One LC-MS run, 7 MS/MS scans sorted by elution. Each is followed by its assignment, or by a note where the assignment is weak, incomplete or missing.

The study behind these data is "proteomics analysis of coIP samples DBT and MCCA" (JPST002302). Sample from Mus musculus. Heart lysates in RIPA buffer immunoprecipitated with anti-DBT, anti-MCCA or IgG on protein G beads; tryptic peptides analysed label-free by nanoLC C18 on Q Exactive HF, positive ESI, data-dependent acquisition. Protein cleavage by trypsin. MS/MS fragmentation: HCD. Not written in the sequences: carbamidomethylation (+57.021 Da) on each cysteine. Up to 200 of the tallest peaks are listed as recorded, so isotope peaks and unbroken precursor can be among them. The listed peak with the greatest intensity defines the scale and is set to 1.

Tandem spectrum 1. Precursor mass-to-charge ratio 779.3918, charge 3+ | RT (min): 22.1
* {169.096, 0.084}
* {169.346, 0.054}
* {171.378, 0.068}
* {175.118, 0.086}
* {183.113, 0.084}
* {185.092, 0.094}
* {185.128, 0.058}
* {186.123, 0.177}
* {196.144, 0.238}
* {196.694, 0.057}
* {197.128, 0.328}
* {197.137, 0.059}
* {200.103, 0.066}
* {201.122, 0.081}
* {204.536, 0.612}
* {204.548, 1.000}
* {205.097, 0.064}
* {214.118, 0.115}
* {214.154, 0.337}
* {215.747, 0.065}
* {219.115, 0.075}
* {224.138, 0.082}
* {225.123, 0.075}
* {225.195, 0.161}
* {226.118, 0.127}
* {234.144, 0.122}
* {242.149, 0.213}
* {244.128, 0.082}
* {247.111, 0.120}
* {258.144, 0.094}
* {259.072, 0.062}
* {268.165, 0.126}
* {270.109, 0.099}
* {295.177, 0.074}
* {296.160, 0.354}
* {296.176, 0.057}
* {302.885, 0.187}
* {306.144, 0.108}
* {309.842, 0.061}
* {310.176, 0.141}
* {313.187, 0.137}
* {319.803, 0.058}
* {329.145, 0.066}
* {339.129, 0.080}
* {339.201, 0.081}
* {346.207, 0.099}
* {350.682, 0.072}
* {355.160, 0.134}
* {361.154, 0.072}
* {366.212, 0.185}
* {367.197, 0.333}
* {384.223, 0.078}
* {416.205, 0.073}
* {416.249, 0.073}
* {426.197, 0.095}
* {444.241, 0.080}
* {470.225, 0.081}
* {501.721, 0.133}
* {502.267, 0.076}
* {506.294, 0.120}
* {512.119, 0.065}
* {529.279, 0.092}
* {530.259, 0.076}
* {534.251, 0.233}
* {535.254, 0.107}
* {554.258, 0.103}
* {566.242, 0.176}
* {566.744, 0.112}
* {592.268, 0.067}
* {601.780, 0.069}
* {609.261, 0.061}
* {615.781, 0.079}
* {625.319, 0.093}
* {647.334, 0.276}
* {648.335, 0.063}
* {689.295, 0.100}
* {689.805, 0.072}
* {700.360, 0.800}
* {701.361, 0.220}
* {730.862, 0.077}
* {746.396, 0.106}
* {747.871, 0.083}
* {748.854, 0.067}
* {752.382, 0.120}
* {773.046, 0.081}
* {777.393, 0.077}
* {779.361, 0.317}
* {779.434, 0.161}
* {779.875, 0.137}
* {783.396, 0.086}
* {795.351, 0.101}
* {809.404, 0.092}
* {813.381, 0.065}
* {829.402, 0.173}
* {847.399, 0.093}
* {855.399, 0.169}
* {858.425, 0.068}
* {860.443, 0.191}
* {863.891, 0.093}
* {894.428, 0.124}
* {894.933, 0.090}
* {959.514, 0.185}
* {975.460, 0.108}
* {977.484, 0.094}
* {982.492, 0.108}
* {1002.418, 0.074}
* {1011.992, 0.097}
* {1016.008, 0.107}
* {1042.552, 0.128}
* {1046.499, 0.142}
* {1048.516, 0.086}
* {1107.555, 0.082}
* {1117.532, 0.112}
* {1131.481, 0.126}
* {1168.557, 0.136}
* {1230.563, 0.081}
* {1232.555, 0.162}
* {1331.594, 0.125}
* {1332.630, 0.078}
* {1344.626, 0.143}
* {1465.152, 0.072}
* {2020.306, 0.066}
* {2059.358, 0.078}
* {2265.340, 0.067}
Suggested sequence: QLAAYITDKVDAAQM(+15.99)PQEAQK isolated at M+1
Certainty: near certain, 99%
Explained peaks:
a2 214.154
b2-H2O 224.138
b2-NH3 225.123
b2 242.149
y2-NH3 258.144
b3-H2O 295.177
b3-NH3 296.160
internal AAY 306.144
b3 313.187
internal QEA 329.145
y3 346.207
y6++ 350.682
internal PQE 355.160
b4-H2O 366.212
b4-NH3 367.197
b4 384.223
internal PQEA 426.197
b5-H2O 529.279
b5-NH3 530.259
internal PQEAQ 554.258
y6 700.360
y6 isotope 701.361
precursor-H2O+++ 773.046
y7-CH4SO 783.396
b15-H2O++ 809.404
y7 847.399
b8-H2O 858.425
y8 975.460
y9-CH4SO 982.492
y18++ 1011.992
y9 1046.499
y10 1117.532
y11-CH4SO 1168.557
y11 1232.555

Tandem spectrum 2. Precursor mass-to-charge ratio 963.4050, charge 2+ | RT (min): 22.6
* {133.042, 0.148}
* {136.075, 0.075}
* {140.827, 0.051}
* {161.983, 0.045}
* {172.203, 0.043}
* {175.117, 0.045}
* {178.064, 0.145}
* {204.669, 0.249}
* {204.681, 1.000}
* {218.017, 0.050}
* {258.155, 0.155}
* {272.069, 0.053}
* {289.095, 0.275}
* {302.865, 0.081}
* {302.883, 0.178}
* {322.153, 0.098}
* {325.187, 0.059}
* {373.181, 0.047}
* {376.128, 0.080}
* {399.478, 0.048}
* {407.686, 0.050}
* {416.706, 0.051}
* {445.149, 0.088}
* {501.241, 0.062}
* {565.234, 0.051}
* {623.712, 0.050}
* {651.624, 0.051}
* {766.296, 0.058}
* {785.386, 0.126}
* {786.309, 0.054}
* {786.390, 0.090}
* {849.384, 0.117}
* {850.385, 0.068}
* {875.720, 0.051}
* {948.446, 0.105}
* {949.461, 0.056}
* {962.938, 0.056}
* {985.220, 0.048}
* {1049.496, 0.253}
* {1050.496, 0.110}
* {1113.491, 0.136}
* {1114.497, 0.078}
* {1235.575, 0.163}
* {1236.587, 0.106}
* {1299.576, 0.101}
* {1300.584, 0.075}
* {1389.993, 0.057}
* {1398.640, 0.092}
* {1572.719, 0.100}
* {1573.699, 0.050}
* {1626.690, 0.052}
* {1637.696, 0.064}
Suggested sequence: CQSSYWTYGNIQDM(+15.99)R isolated at M+1
Certainty: near certain, 99%
Explained peaks:
a1 133.042
imm(Y) 136.075
y1 175.117
y2-CH4SO 258.155
b2-NH3 272.069
b2 289.095
y2 322.153
y3-CH4SO 373.181
b3 376.128
b4-H2O 445.149
y4-CH4SO 501.241
y4 565.234
y7-CH4SO 785.386
y7-CH4SO isotope 786.390
y7 849.384
y7 isotope 850.385
y8-CH4SO 948.446
y9-CH4SO 1049.496
y9-CH4SO isotope 1050.496
y9 1113.491
y9 isotope 1114.497
y10-CH4SO 1235.575
y10-CH4SO isotope 1236.587
y10 1299.576
y10 isotope 1300.584
y11-CH4SO 1398.640

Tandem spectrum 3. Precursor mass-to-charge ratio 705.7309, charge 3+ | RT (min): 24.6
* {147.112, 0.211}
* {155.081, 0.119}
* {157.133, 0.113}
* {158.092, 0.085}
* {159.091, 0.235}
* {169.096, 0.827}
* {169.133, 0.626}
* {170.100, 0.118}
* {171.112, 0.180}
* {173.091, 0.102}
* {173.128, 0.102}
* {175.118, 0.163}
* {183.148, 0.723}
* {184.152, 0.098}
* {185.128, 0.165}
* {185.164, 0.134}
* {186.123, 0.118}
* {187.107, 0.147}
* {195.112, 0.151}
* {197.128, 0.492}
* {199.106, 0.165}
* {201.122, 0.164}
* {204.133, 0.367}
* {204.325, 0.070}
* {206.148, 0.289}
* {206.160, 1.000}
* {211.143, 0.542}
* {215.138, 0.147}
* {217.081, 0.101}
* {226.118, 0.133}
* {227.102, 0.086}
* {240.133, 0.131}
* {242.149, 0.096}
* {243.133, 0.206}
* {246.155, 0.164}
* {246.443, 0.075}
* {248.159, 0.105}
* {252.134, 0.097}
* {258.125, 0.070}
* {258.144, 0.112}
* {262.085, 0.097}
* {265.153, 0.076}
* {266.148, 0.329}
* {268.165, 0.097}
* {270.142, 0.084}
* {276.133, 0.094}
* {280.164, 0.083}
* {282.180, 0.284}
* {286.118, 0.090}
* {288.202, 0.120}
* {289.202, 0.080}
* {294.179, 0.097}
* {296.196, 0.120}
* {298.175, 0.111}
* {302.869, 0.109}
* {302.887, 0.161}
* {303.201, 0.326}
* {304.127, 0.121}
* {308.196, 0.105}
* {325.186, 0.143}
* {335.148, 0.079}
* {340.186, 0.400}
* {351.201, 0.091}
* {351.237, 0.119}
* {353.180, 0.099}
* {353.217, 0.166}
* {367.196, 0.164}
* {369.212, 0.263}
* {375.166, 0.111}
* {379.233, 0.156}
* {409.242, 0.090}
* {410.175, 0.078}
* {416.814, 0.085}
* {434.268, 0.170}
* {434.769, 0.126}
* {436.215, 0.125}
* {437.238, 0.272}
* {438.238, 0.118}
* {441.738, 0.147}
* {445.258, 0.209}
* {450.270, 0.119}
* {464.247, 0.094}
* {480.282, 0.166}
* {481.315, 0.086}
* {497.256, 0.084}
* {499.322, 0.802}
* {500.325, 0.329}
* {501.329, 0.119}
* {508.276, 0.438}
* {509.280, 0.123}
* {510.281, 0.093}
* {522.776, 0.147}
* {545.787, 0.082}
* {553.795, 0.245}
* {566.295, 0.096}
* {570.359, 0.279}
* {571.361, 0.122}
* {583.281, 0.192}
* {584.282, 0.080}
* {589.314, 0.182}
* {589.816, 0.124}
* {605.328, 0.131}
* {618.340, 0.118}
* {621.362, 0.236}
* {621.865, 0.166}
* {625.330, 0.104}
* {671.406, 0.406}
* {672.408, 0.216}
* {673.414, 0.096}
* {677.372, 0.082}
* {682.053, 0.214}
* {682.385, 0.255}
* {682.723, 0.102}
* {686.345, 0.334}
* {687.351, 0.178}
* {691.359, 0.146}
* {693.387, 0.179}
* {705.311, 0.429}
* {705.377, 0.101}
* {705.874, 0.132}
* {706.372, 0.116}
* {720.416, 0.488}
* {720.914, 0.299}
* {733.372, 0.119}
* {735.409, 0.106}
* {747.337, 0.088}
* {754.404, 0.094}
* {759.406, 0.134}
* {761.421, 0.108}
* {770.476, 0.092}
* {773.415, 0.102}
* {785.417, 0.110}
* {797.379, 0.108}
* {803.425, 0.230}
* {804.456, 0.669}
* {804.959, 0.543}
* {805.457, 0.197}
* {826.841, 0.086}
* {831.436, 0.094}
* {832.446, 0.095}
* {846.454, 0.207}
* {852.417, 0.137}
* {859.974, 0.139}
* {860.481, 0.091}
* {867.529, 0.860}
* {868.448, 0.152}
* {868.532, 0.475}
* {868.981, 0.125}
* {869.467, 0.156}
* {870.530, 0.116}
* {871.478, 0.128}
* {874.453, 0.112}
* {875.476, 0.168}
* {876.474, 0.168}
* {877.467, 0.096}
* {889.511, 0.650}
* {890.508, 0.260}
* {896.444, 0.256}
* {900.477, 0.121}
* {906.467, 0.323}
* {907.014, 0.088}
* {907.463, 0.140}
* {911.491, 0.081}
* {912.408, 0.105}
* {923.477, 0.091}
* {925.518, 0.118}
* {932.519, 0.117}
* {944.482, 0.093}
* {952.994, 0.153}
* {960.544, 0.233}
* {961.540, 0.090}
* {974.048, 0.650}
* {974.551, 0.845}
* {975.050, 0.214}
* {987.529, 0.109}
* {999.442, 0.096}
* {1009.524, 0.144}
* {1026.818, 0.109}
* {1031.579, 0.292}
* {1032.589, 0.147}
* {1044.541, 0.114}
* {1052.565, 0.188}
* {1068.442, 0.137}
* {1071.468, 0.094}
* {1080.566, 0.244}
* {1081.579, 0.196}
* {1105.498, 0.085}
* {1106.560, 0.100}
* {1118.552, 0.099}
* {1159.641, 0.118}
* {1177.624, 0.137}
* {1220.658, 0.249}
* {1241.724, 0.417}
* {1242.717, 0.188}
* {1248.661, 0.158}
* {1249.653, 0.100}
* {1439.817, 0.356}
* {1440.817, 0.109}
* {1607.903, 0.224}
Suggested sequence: no reliable match

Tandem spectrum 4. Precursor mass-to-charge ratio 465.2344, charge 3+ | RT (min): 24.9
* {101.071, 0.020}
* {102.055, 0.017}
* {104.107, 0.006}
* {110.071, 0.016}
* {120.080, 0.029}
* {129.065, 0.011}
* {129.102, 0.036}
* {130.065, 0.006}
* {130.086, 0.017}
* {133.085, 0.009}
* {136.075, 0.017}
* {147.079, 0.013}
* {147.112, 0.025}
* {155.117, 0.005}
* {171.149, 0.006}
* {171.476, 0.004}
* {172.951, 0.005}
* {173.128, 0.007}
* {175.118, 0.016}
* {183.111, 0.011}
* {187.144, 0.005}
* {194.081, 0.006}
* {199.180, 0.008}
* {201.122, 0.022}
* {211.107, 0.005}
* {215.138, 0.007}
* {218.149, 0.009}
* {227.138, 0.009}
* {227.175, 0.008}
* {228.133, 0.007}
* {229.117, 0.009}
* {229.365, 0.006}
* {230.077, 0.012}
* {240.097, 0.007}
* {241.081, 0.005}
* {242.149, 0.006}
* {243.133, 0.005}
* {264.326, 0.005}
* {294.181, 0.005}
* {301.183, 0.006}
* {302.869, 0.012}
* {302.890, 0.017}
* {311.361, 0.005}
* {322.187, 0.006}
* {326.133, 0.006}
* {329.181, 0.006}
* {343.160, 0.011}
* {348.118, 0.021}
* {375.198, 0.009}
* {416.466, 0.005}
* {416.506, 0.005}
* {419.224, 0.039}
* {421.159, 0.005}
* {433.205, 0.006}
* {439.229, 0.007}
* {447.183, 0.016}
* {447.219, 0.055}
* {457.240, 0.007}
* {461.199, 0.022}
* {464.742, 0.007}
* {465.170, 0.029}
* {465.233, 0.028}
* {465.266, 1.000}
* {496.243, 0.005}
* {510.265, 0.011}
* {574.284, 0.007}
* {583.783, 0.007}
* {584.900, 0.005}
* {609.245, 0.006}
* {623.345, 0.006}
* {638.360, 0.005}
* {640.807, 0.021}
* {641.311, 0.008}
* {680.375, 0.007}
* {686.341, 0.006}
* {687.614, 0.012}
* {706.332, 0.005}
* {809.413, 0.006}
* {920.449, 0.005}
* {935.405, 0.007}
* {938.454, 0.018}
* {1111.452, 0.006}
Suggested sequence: LNDLEEALQQAK and a sodium ion in place of a proton (+21.982 Da), position not fixed by the fragments
Certainty: very likely, 90%
Explained peaks:
imm(Q) 101.071
imm(E) 102.055
y1-H2O 129.102
y1-NH3 130.086
y1 147.112
y2-NH3 201.122
b2-NH3 211.107
y2 218.149
b2 228.133
y5++ 294.181
b3-NH3 326.133
y3-NH3 329.181
b3 343.160
y4-NH3 457.240
precursor+++ 465.233
y10++ 583.783
y11++ 640.807
y11++ isotope 641.311
y7 809.413
y8 938.454

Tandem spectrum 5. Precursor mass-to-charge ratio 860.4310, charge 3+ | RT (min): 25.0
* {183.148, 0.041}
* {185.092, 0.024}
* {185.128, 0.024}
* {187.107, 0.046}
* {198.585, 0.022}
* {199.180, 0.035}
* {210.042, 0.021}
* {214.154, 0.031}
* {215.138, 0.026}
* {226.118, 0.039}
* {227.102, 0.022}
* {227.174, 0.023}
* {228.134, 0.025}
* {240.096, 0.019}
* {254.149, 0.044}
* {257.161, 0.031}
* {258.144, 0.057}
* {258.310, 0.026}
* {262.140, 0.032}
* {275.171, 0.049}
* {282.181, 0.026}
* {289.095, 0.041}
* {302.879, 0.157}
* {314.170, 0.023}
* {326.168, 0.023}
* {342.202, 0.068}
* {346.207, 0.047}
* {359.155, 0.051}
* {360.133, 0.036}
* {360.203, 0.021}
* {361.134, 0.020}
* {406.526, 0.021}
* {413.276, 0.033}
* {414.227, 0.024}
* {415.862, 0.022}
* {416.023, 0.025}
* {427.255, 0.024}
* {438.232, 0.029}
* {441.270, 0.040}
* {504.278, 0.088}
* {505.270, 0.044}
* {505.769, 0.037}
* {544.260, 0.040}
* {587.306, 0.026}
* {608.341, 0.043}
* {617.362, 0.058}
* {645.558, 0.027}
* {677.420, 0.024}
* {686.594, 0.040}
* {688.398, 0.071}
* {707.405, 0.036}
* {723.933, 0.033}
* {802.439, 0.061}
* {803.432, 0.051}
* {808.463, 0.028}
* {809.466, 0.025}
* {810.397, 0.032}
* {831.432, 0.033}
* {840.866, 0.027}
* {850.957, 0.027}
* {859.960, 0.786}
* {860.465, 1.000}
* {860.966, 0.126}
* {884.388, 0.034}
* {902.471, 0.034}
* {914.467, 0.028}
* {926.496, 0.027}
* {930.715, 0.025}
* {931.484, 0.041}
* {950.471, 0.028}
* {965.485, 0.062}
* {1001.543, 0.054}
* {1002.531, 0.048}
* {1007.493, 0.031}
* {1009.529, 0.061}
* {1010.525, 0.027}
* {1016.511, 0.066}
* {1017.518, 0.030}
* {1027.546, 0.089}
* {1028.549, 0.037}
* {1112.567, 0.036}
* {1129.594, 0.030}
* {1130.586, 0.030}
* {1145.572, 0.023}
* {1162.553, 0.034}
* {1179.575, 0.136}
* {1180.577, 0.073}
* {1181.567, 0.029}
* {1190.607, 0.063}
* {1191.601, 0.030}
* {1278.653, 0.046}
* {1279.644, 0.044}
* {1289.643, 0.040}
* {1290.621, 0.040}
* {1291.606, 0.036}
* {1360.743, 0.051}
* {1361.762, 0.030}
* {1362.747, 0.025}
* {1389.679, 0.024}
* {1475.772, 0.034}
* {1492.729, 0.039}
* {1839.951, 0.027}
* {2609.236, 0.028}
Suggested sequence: IASVKPSDAGTYVCQAQ(+0.98)NALGTAQK
Certainty: toss-up, 50%
Next best: IASVKPSDAGTYVCQAQN(+0.98)ALGTAQK [toss-up, 50%]
The peaks do not settle the modification site.
Explained peaks under the best match:
b2 185.128
b3-H2O 254.149
y2-H2O 257.161
y2-NH3 258.144
y2 275.171
b7++ 342.202
y3 346.207
internal CQA 360.133
y5 504.278
b11-H2O++ 505.270
b11-H2O++ isotope 505.769
y6 617.362
y7 688.398
y8 802.439
y9-NH3 914.467
b10 926.496
y9 931.484
y10 1002.531
b11-H2O 1009.529
b11-H2O isotope 1010.525
b11 1027.546
b11 isotope 1028.549
y11-H2O 1112.567
y11 1130.586
y22-H2O++ 1145.572
b12 1190.607
b12 isotope 1191.601
y12 1290.621
y13 1389.679

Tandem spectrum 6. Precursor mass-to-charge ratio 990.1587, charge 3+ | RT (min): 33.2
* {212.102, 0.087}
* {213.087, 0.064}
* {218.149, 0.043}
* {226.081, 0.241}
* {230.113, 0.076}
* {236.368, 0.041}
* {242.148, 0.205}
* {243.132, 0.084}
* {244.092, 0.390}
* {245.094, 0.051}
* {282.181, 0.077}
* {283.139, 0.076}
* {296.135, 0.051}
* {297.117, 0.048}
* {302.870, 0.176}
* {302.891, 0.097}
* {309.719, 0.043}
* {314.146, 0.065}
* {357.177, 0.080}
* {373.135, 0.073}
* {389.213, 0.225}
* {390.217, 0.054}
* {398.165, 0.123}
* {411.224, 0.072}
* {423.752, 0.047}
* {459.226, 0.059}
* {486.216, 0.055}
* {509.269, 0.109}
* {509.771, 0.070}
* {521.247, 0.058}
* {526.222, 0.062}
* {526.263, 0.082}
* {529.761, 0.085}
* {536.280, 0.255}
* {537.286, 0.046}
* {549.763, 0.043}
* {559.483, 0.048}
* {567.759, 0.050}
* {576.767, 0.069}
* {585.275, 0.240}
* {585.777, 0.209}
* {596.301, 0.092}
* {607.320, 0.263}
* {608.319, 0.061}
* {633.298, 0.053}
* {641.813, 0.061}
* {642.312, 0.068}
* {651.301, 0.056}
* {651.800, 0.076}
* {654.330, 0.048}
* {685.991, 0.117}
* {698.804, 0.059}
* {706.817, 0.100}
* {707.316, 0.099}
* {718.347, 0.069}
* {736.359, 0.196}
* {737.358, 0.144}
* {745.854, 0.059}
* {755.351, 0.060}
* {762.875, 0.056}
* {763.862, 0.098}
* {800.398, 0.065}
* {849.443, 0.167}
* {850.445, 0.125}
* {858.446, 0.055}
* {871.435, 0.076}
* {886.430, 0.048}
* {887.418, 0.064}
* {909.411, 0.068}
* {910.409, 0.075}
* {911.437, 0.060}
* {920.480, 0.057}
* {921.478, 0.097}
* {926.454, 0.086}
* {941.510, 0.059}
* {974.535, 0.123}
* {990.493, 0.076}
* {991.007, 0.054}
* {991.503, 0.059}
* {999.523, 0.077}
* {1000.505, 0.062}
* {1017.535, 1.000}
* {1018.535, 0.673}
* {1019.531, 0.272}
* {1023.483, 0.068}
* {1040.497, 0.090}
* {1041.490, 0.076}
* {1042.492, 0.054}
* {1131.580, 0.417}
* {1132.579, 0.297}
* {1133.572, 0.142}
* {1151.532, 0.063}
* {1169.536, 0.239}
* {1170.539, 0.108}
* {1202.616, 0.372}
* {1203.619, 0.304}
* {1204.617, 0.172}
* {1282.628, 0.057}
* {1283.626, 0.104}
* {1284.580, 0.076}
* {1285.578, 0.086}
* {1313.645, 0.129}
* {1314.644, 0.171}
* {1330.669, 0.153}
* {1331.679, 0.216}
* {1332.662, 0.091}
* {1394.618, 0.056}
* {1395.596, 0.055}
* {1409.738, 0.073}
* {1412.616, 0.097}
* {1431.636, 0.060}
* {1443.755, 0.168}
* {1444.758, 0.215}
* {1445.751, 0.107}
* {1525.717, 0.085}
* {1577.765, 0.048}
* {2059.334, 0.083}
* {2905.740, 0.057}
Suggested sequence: ENPNAN(+0.98)KGTLEDQIIQANPALEAFGNAK
Certainty: likely, 80%
Next best: ENPN(+0.98)ANKGTLEDQIIQANPALEAFGNAK [long shot, 10%]
The peaks do not settle the modification site.
Explained peaks under the best match:
internal NP 212.102
y2 218.149
b2-H2O 226.081
internal QI 242.148
internal LE 243.132
b2 244.092
b2 isotope 245.094
internal PAL 282.181
internal PNA 283.139
internal QAN 314.146
internal DQI 357.177
internal EDQ 373.135
y4 389.213
y4 isotope 390.217
internal PNAN(+0.98) 398.165
internal PALE 411.224
internal LEDQ 486.216
y10++ 509.269
y10++ isotope 509.771
b5 526.222
internal PNAN(+0.98)K 526.263
y5 536.280
y5 isotope 537.286
b11-NH3++ 576.767
b11++ 585.275
b11++ isotope 585.777
y6 607.320
y6 isotope 608.319
b13++ 706.817
b13++ isotope 707.316
y7-H2O 718.347
y7 736.359
y7 isotope 737.358
y8 849.443
y8 isotope 850.445
b9-H2O 909.411
b9-H2O isotope 910.409
y9 920.480
y10-H2O 999.523
y10-NH3 1000.505
y10 1017.535
y10 isotope 1018.535
y10 2nd isotope 1019.531
b10-NH3 1023.483
b10 1040.497
y11 1131.580
y11 isotope 1132.579
b11-H2O 1151.532
b11 1169.536
b11 isotope 1170.539
y12 1202.616
y12 isotope 1203.619
y12 2nd isotope 1204.617
b12 1284.580
b12 isotope 1285.578
y13-NH3 1313.645
y25++ 1314.644
y13 1330.669
y13 isotope 1331.679
b13-H2O 1394.618
b13-NH3 1395.596
b13 1412.616
y14 1443.755
y14 isotope 1444.758
y14 2nd isotope 1445.751
b14 1525.717

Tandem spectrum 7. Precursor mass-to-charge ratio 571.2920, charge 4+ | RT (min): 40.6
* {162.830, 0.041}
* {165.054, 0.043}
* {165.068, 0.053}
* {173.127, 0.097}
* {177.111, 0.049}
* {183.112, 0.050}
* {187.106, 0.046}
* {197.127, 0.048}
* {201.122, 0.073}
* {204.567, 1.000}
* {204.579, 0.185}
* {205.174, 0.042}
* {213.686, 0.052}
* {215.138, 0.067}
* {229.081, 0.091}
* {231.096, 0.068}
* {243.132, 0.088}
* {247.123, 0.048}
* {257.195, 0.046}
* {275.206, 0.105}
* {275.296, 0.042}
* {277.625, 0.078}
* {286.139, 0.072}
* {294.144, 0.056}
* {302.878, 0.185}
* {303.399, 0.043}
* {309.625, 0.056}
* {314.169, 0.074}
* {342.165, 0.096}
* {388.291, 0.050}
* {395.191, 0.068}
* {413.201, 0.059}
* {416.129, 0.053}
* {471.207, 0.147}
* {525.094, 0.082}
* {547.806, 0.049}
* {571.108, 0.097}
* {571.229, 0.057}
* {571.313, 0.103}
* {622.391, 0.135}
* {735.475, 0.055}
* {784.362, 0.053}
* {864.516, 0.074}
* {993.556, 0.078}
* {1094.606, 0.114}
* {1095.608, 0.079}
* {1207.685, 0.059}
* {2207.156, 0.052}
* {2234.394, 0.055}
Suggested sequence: (+42.01)-ADLEM(+15.99)QIESLTEELAYLKK
Certainty: very likely, 90%
Explained peaks:
b2 229.081
y2-H2O 257.195
y2 275.206
a3 314.169
b3 342.165
y3 388.291
b4 471.207
y9++ 547.806
y5 622.391
y6 735.475
y7 864.516
y8 993.556
y9 1094.606
y9 isotope 1095.608
y10 1207.685